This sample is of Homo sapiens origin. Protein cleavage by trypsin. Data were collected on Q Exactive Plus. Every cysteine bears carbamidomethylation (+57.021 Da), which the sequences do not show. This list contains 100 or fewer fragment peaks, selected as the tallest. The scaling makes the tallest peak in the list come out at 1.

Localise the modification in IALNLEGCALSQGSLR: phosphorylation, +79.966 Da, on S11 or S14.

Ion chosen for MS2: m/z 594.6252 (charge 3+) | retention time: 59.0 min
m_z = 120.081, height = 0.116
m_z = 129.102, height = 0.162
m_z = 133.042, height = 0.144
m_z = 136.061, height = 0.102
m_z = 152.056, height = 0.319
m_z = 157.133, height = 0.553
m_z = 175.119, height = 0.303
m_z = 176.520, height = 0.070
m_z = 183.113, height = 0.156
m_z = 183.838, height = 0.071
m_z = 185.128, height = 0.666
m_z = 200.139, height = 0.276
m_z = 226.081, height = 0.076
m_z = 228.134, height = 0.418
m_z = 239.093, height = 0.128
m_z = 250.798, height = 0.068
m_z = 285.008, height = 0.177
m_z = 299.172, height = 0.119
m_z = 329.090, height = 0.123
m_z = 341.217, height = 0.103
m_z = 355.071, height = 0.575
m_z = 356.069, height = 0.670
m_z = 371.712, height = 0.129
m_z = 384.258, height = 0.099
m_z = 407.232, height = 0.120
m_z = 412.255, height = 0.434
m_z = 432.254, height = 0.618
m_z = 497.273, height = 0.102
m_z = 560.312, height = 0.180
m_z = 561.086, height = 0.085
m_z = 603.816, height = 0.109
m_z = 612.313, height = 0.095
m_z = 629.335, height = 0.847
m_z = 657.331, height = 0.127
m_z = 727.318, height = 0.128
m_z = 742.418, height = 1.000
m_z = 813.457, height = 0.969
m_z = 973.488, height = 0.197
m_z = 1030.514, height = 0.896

There is a fit between y4 at 432.254 and y5 at 560.312 and S11, and none between y4 at 432.254 and y5 at 560.312 and S14. The answer is S11, corresponding to IALNLEGCALS[Phospho]QGSLR.

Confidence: 0.99
Interpreted peaks: 133.04 [Imm-C(cam)]; 157.13 [a2]; 175.12 [y1]; 185.13 [b2]; 200.14 [int. LN-CO]; 228.13 [int. LN]; 299.17 [int. ALN]; 341.22 [int. LNL]; 371.71 [y7-H3PO4 2+]; 384.26 [a4]; 407.23 [y8-H3PO4 2+]; 412.26 [b4]; 432.25 [y4]; 560.31 [y5]; 629.34 [y6-H3PO4]; 727.32 [y6]; 742.42 [y7-H3PO4]; 813.46 [y8-H3PO4]; 973.49 [y9-H3PO4]; 1030.51 [y10-H3PO4]